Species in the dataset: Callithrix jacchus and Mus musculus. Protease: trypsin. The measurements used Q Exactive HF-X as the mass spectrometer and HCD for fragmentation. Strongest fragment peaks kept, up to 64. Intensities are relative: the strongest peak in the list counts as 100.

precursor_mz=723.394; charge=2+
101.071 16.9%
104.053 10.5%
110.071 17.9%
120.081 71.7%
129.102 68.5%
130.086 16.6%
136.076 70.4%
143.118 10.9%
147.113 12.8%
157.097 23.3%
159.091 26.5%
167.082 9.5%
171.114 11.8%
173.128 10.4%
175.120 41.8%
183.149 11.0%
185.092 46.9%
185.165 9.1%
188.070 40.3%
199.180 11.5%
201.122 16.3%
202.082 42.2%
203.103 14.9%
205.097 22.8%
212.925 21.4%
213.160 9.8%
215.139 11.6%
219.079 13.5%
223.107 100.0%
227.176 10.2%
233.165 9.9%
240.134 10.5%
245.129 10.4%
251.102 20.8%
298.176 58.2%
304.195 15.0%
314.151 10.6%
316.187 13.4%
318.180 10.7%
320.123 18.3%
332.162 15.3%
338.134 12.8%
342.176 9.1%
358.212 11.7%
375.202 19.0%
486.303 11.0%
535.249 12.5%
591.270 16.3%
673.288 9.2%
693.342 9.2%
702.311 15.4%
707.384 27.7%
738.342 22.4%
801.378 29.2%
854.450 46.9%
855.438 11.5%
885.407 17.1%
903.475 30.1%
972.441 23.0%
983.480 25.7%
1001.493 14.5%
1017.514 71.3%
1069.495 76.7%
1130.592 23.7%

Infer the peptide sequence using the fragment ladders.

The precursor ion at m/z 723.394 carries charge 2+, so its neutral mass is 1444.773 Da.

y ions, from the C-terminus, starting at water plus a proton (19.018):
y1 175.120: +156.102 = R
y ion 707.384: +532.264 = a gap (residues unknown)
y ion 854.450: +147.066 = F
y ion 1017.514: +163.064 = Y
y ion 1130.592: +113.078 = L/I
Step from the final y ion to the whole peptide (MH+): 315.19 = a gap (residues unknown)

The b-ion series, read from the N-terminus, with a start of 1.007 (one proton):
b2 203.103: +202.096 = tentatively A + M, or T + T, order unknown
b3 316.187: +113.084 = L/I

Reading, N- to C-terminus: (202.096 Da)LLYF(532.264 Da)R (unresolved stretches are given as masses). Each L may be isoleucine.

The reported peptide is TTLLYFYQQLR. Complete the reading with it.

202.096 = TT (calculated 202.095)
532.264 = YQQL (calculated 532.265)
Calculated mass 1444.771 Da; observed 1444.773 Da.

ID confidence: secure, 99%
Fragment ions: 175.12 is y1, 707.38 is y5, 854.45 is y6, 1017.51 is y7, 1130.59 is y8, 203.10 is b2, 316.19 is b3, 185.09 is b2-H2O, 298.18 is b3-H2O, 101.07 is imm. Q, 120.08 is imm. F, 136.08 is imm. Y